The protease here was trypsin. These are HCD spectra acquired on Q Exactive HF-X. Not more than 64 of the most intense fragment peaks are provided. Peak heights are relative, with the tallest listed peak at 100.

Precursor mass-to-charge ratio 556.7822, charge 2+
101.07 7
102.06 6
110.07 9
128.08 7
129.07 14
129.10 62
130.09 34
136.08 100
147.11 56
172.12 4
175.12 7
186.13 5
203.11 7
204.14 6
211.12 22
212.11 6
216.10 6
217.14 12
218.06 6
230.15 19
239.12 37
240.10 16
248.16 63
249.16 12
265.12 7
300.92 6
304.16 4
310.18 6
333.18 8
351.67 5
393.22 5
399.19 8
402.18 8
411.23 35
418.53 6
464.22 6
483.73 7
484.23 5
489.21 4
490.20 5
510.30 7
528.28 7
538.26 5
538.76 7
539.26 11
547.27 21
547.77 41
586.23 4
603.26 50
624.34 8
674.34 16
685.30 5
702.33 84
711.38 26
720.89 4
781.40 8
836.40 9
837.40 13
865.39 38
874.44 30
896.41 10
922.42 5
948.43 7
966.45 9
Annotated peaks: none made
Sequence: not identified
Neutral mass: 1111.550 Da